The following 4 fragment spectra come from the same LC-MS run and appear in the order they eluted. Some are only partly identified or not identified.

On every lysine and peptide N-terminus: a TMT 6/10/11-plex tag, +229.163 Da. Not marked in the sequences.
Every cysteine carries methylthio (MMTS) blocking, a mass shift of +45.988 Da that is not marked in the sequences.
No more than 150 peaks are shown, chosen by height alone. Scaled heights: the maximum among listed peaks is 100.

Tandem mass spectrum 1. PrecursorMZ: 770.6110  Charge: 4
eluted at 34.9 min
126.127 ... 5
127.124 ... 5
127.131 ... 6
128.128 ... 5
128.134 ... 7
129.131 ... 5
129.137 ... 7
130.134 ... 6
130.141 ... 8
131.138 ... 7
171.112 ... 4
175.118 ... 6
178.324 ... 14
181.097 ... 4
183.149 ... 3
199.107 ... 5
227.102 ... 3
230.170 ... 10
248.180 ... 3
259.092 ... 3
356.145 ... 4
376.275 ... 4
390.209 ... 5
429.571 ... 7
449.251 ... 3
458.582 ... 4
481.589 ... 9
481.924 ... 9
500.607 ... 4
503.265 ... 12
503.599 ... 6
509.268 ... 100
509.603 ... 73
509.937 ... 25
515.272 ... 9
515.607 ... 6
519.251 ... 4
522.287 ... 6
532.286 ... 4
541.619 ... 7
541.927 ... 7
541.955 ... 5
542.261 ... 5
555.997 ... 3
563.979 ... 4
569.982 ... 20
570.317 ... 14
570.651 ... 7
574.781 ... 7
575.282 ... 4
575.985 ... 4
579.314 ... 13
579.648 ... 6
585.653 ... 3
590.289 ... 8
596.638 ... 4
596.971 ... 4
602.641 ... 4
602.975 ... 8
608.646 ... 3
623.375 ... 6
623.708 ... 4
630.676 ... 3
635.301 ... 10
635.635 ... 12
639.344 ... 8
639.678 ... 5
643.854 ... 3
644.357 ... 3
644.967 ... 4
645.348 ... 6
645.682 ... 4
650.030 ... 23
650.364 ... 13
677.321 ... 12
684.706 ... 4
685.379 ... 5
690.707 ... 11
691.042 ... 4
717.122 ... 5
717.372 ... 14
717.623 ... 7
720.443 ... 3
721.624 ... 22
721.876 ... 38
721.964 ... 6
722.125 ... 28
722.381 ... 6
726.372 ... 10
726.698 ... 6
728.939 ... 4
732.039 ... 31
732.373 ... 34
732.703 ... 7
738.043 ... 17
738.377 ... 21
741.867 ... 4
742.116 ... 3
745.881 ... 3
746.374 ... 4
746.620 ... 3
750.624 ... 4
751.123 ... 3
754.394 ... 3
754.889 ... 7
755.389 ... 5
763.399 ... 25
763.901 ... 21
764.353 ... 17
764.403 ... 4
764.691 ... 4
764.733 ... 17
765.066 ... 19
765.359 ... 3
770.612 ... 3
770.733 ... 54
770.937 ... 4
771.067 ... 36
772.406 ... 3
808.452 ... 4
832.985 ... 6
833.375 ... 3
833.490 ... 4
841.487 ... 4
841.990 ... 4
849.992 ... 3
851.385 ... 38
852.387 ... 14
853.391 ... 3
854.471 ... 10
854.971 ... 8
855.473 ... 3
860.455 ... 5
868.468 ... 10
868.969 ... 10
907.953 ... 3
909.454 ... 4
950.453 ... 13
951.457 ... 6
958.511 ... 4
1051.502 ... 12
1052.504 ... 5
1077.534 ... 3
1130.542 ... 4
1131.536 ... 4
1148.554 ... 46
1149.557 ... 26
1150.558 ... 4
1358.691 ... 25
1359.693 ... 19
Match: LREQGTESRSS[Phospho]T[Phospho]PLPTVSSSAENTR
Reliability: about even, 45%
Runners-up: LREQGTESRS[Phospho]ST[Phospho]PLPTVSSSAENTR - about even, 40%; LREQGTESRS[Phospho]S[Phospho]TPLPTVSSSAENTR - less likely, 10%
Measured neutral mass: 3078.415 Da
Fragment annotation, assuming the first: tag reporter at 126.127; tag reporter at 127.124; tag reporter at 127.131; tag reporter at 128.128; tag reporter at 128.134; tag reporter at 129.131; tag reporter at 129.137; tag reporter at 130.134; tag reporter at 130.141; tag reporter at 131.138; y1 at 175.118; cleaved tag at 230.170; y3 at 390.209; b9^3 at 429.571; b6-17^2 at 449.251; b10^3 at 458.582; y4 at 519.251; b7^2 at 522.287; y11^2 at 574.781; y11^2 iso1 at 575.282; y5 at 590.289; b9^2 at 643.854; b9^2 iso1 at 644.357; y6 at 677.321; b11-98^2 at 721.876; b11-98^2 iso1 at 722.381; y7 at 764.353; parent^4 at 770.612; y8-18 at 833.375; y8 at 851.385; y8 iso1 at 852.387; y8 iso2 at 853.391; y9 at 950.453; y9 iso1 at 951.457; y10 at 1051.502; y10 iso1 at 1052.504; y11-18 at 1130.542; y11-18 iso1 at 1131.536; y11 at 1148.554; y11 iso1 at 1149.557; y11 iso2 at 1150.558; y13 at 1358.691; y13 iso1 at 1359.693

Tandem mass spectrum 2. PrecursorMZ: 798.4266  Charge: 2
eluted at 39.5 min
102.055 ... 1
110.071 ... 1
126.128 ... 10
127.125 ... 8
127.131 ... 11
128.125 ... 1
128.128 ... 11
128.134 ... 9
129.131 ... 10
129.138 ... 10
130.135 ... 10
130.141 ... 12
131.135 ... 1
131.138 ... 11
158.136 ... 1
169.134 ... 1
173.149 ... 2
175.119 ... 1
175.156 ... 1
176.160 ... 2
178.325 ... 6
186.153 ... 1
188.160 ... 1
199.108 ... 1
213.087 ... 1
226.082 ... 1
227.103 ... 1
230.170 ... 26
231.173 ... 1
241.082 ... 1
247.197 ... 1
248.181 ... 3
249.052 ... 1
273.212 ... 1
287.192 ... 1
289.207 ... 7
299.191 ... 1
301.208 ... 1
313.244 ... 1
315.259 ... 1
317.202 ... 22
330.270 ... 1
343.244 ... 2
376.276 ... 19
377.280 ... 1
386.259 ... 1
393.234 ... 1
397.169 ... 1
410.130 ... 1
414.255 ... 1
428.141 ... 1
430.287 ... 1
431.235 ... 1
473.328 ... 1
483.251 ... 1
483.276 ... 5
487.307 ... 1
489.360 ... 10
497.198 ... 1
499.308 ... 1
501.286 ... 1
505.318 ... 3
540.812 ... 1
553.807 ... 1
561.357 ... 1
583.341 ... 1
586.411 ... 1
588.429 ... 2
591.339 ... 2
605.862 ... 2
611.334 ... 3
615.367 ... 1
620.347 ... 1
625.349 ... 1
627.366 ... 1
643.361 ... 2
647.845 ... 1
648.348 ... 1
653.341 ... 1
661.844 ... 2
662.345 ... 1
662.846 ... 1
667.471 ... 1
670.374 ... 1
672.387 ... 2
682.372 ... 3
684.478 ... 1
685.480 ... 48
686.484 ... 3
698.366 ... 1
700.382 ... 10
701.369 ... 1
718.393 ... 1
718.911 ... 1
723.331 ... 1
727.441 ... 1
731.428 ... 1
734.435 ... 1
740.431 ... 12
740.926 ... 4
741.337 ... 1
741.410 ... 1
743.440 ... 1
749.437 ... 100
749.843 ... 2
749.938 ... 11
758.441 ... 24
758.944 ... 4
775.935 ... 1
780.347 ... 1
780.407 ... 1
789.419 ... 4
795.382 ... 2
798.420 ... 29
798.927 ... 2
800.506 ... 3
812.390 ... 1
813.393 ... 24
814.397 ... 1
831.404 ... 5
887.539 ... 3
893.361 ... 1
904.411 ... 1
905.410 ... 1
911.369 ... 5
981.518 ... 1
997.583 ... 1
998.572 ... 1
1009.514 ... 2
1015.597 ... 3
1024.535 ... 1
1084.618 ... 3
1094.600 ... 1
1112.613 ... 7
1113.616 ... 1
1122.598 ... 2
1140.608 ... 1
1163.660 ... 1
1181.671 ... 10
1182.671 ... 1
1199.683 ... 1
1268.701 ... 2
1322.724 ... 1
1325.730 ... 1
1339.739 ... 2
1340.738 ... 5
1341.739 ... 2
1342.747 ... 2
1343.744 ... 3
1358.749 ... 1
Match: SPS[Phospho]QSDPVLK
Reliability: almost certain, 98%
Mods: phosphorylation on S3 | Precursor error: +0.8 ppm | Backbone bonds with an ion: 9 of 9 | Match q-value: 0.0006 | Measured neutral mass: 1594.839 Da
Fragment annotation: tag reporter at 126.128; tag reporter at 127.125; tag reporter at 127.131; tag reporter at 128.125; tag reporter at 128.128; tag reporter at 128.134; tag reporter at 129.131; tag reporter at 129.138; tag reporter at 130.135; tag reporter at 130.141; tag reporter at 131.135; tag reporter at 131.138; int. DP at 213.087; cleaved tag at 230.170; cleaved tag iso1 at 231.173; a1 at 289.207; b1 at 317.202; y1 at 376.276; y1 iso1 at 377.280; a2 at 386.259; b2 at 414.255; b3-98 at 483.276; y2 at 489.360; y3 at 588.429; y9-98^2 at 591.339; b4-98 at 611.334; y4-18 at 667.471; y4 at 685.480; y4 iso1 at 686.484; b5-98 at 698.366; parent-98^2 at 749.437; parent-98^2 iso1 at 749.938; parent-18^2 at 789.419; parent^2 at 798.420; parent^2 iso1 at 798.927; y5 at 800.506; b6-98 at 813.393; b6-98 iso1 at 814.397; y6 at 887.539; b6-18 at 893.361; b6 at 911.369; y7-18 at 997.583; y7-17 at 998.572; b8-98 at 1009.514; y7 at 1015.597; y8-98 at 1084.618; b9-98 at 1122.598; y9-98 at 1181.671; y9-98 iso1 at 1182.671

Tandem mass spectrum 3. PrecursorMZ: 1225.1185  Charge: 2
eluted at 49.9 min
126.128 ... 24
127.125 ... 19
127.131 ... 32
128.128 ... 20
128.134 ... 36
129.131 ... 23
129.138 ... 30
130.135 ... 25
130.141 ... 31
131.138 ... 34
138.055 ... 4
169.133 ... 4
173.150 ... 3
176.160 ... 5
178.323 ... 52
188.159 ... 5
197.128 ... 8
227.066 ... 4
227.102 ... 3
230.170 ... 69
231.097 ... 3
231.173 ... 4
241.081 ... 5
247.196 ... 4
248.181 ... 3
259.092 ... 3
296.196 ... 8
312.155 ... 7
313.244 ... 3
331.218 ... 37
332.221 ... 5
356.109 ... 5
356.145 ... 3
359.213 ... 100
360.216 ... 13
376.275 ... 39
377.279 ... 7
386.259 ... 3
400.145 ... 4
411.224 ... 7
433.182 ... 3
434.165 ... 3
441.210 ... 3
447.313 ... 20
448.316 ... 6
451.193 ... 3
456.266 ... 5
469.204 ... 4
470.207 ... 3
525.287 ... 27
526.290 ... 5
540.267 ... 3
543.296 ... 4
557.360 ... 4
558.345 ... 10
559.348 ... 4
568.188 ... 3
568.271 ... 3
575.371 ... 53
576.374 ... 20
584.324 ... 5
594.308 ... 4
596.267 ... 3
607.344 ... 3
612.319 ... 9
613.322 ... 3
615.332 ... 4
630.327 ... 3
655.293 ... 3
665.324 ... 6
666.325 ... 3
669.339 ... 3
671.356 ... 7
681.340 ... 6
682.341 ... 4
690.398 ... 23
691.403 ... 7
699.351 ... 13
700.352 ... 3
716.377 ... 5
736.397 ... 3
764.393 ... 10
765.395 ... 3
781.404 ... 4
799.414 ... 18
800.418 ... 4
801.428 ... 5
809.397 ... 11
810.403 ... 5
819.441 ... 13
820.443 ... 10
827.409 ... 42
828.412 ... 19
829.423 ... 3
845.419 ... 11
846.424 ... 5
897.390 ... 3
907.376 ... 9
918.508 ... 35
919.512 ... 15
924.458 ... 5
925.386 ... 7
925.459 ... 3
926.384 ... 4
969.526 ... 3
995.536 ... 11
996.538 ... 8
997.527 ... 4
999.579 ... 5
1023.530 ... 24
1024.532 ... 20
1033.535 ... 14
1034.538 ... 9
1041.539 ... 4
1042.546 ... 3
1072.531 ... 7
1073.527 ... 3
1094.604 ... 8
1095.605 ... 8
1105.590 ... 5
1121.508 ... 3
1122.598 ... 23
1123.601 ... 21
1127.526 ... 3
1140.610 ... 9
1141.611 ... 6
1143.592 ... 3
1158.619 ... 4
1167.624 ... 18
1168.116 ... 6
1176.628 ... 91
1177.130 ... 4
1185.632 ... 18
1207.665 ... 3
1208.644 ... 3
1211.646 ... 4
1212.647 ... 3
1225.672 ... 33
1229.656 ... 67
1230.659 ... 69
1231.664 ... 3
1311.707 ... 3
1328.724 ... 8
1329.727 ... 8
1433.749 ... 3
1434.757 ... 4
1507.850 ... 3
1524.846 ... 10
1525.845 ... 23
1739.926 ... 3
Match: EPSSS[Phospho]QPVVPVDVEDQAK
Reliability: more likely than not, 75%
Runners-up: EPSS[Phospho]SQPVVPVDVEDQAK - less likely, 25%
Measured neutral mass: 2448.222 Da
Fragment annotation, assuming the first: tag reporter at 126.128; tag reporter at 127.125; tag reporter at 127.131; tag reporter at 128.128; tag reporter at 128.134; tag reporter at 129.131; tag reporter at 129.138; tag reporter at 130.135; tag reporter at 130.141; tag reporter at 131.138; int. PV-28 at 169.133; int. PV at 197.128; cleaved tag at 230.170; cleaved tag iso1 at 231.173; int. PVV at 296.196; int. PVD at 312.155; a1 at 331.218; a1 iso1 at 332.221; b1 at 359.213; b1 iso1 at 360.216; y1 at 376.275; y1 iso1 at 377.279; int. VPVD at 411.224; y2 at 447.313; y2 iso1 at 448.316; b2 at 456.266; b3-18 at 525.287; b3-18 iso1 at 526.290; int. PVDVE at 540.267; b3 at 543.296; y3-18 at 557.360; y3-17 at 558.345; y3-17 iso1 at 559.348; y3 at 575.371; y3 iso1 at 576.374; int. PVVPVD at 607.344; b4-18 at 612.319; b4-18 iso1 at 613.322; y9^2 at 615.332; b4 at 630.327; int. PVDVED at 655.293; y4 at 690.398; y4 iso1 at 691.403; b5-98 at 699.351; b5-98 iso1 at 700.352; y5-18 at 801.428; y5 at 819.441; y5 iso1 at 820.443; b6-98 at 827.409; b6-98 iso1 at 828.412; a6 at 897.390; b6-18 at 907.376; y6 at 918.508; y6 iso1 at 919.512; b7-98 at 924.458; b6 at 925.386; b7-98 iso1 at 925.459; b6 iso1 at 926.384; b8-98 at 1023.530; b8-98 iso1 at 1024.532; y7 at 1033.535; y7 iso1 at 1034.538; b8 at 1121.508; b9-98 at 1122.598; b9-98 iso1 at 1123.601; y9-18 at 1211.646; y9-18 iso1 at 1212.647; y9 at 1229.656; y9 iso1 at 1230.659; y9 iso2 at 1231.664; y10-17 at 1311.707; y10 at 1328.724; y10 iso1 at 1329.727; b12-98 at 1433.749; y12 at 1524.846

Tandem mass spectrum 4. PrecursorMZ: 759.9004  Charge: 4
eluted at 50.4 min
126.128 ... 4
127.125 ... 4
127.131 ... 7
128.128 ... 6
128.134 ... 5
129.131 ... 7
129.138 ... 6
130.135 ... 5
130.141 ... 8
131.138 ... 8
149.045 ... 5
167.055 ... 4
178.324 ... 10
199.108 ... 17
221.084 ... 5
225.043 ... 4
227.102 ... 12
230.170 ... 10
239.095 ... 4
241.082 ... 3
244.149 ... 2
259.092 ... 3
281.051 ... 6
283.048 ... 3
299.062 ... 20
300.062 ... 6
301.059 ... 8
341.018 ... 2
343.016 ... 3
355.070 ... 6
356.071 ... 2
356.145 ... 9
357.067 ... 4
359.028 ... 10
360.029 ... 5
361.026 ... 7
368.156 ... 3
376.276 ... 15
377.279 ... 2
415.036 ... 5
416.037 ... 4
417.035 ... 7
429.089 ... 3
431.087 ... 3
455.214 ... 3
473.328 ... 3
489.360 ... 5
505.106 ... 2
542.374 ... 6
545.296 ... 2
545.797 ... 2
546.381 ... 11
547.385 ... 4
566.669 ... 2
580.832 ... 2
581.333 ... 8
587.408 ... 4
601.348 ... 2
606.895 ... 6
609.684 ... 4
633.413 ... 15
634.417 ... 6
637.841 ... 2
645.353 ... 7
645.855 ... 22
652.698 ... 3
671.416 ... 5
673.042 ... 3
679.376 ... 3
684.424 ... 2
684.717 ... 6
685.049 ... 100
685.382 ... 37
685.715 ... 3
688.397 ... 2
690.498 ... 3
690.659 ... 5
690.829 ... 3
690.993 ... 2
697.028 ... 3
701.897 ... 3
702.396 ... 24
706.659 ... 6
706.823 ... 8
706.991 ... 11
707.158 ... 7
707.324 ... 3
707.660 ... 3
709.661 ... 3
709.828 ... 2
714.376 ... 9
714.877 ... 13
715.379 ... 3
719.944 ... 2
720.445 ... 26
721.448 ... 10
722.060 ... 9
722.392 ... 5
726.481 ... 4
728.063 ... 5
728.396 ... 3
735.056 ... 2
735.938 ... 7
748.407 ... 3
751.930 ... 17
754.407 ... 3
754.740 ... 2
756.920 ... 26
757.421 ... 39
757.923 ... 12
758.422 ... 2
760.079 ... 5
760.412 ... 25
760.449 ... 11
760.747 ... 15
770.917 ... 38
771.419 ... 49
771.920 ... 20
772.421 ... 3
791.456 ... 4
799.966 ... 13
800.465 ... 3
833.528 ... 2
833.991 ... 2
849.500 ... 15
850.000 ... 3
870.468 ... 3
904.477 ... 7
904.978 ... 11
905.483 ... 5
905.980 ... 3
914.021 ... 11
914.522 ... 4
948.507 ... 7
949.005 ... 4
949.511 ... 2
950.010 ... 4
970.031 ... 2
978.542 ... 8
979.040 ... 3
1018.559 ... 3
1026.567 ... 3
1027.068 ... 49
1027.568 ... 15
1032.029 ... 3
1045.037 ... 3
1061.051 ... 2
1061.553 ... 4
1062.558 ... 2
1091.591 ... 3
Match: NTGVSSASRPSPGIPTS[Phospho]PSNLSSGLK
Reliability: more likely than not, 75%
Runners-up: NTGVSSASRPSPGIPT[Phospho]SPSNLSSGLK - less likely, 10%
Measured neutral mass: 3035.572 Da
Fragment annotation, assuming the first: tag reporter at 126.128; tag reporter at 127.125; tag reporter at 127.131; tag reporter at 128.128; tag reporter at 128.134; tag reporter at 129.131; tag reporter at 129.138; tag reporter at 130.135; tag reporter at 130.141; tag reporter at 131.138; cleaved tag at 230.170; y1 at 376.276; y1 iso1 at 377.279; y2 at 489.360; b9^2 at 545.296; b9^2 iso1 at 545.797; y3 at 546.381; y3 iso1 at 547.385; b4 at 601.348; y4 at 633.413; y4 iso1 at 634.417; b13^2 at 714.376; b13^2 iso1 at 714.877; b13^2 iso2 at 715.379; y5 at 720.445; y5 iso1 at 721.448; b14^2 at 770.917; b14^2 iso1 at 771.419; b14^2 iso2 at 771.920; b14^2 iso3 at 772.421; y6 at 833.528; b17-98^2 at 904.477; b17-98^2 iso1 at 904.978; b17-98^2 iso2 at 905.483; b17-98^2 iso3 at 905.980

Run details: The sample derives from Mus musculus. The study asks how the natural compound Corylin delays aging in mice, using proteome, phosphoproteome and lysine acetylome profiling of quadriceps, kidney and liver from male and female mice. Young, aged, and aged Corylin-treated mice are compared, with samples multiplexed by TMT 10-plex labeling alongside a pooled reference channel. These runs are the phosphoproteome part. Recorded for this sample: strain: C57BL/6J; material: quadriceps muscle; extract: TiO2 phosphopeptide enrichment (acetyl-lysine flow-through); sex: male; mixed groups: young, aged, aged + Corylin, pooled reference. The digestion used trypsin. The instrument used was Orbitrap Fusion Lumos.